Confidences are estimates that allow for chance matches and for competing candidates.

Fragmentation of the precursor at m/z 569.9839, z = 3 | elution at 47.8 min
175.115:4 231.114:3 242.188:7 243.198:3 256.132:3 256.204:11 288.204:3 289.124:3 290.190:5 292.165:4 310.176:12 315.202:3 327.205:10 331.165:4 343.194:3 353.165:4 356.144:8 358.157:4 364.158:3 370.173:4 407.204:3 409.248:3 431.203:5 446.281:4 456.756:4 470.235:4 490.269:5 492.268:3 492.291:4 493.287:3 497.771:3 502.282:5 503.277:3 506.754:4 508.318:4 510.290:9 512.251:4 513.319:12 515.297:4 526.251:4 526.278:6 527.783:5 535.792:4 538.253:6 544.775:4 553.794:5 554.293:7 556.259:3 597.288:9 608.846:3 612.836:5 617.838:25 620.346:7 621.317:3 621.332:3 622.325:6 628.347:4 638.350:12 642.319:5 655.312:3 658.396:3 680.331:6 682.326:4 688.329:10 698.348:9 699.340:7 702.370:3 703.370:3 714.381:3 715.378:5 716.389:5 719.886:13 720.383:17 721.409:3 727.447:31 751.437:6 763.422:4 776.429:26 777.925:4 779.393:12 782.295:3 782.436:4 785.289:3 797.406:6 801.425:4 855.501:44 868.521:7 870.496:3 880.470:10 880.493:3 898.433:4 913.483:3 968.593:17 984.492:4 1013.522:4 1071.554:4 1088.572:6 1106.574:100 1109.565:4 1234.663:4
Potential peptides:
- (cam)-VIGFKPEEIQTVYK (highly likely)
Modifications: carbamidomethylation on the N-terminus; Chemical formula: C80H126N18O23; Theoretical neutral mass: 1706.9243 Da; Error: +3.2 ppm; Intensity explained: 42%; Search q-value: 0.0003; Taxon: Homo sapiens; Neutral mass: 1706.930 Da
Peak annotations:
242.188 → a2
292.165 → y2-H2O
310.176 → y2
327.205 → b3
356.144 → internal PEE
409.248 → y3
492.291 → y4-H2O
510.290 → y4
535.792 → b9 2+
544.775 → y9-H2O 2+
553.794 → y9 2+
597.288 → internal PEEIQ
617.838 → y10 2+
620.346 → y5-H2O
621.317 → y5-NH3
638.350 → y5
719.886 → y12 2+
720.383 → y12 2+ isotope
751.437 → y6
776.429 → y13 2+
880.470 → y7
1088.572 → y9-H2O
1106.574 → y9
1234.663 → y10

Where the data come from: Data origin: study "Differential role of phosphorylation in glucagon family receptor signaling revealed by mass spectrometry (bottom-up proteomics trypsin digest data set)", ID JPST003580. The sample was prepared from Homo sapiens. Proteins were subjected to digestion with trypsin.